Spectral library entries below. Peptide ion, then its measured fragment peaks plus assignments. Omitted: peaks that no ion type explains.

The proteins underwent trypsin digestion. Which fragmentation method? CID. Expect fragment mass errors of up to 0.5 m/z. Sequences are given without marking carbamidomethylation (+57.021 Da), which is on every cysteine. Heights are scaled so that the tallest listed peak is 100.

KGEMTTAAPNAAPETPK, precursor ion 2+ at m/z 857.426
345.3|7 y3;
446.3|6 b4;
529.2|5 b5-H2O;
553.3|13 y5-H2O;
571.3|49 y5;
572.3|12 y5 13C;
630.3|6 b6-H2O;
642.3|9 y6;
648.3|5 b6;
713.4|5 y7;
719.4|21 b7;
772.4|19 b8-H2O;
906.5|11 y9-H2O;
924.5|100 y9;
925.5|38 y9 13C;
977.5|5 y10-H2O;
995.5|51 y10;
996.5|20 y10 13C;
1066.6|29 y11;
1067.5|10 y11 13C;
1072.5|9 b11;
1073.6|5 b11 13C;
1125.5|8 b12-H2O;
1143.6|69 b12;
1144.6|28 b12 13C;
1167.6|20 y12;
1168.6|12 y12 13C;
1268.6|17 y13;
1269.7|9 y13 13C;
1369.6|10 b14;
1453.7|5 b15-NH3;
1470.7|18 b15;
1471.7|10 b15 13C;
1585.8|8 y16;
1586.8|5 y16 13C
Est. probability: 0.99

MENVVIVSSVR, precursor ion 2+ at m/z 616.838
261.1|8 b2;
361.3|12 y3;
375.2|17 b3;
446.2|24 a4;
448.3|35 y4;
449.3|5 y4 13C;
474.1|38 b4;
475.2|6 b4 13C;
660.4|79 y6;
661.4|20 y6 13C;
669.3|6 b6-NH3;
670.4|3 b6-NH3 13C;
686.4|17 b6;
687.5|7 b6 13C;
759.5|100 y7;
760.5|29 y7 13C;
768.4|8 b7-NH3;
785.4|12 b7;
786.5|5 b7 13C;
858.6|9 y8;
859.6|3 y8 13C;
872.4|8 b8;
873.5|5 b8 13C;
972.6|20 y9;
973.6|9 y9 13C
Est. probability: 0.99

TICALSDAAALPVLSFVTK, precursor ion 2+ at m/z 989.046
541.3|8 b5-H2O;
581.3|15 y5;
694.4|12 y6;
743.4|11 b7-H2O;
814.4|30 b8-H2O;
903.4|18 b9;
904.4|9 b9 13C;
1003.6|100 y9;
1004.6|45 y9 13C;
1069.5|60 b11-H2O;
1070.6|32 b11-H2O 13C;
1074.7|100 y10;
1075.7|44 y10 13C;
1087.5|69 b11;
1088.5|25 b11 13C;
1145.7|43 y11;
1146.8|23 y11 13C;
1216.7|23 y12;
1217.7|8 y12 13C;
1331.8|15 y13;
1332.8|8 y13 13C;
1418.8|20 y14;
1419.8|15 y14 13C
Est. probability: 0.99

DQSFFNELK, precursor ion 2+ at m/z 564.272
226.1|5 b2-H2O;
227.1|8 b2-NH3;
244.1|24 b2;
260.2|5 y2;
313.2|11 b3-H2O;
331.2|5 b3;
389.3|5 y3;
486.3|5 y4-NH3;
625.2|5 b5;
650.3|39 y5;
797.4|43 y6;
866.4|15 y7-H2O;
884.4|100 y7;
885.3|6 y7 13C;
964.4|5 b8-NH3;
981.4|4 b8
Est. probability: 0.99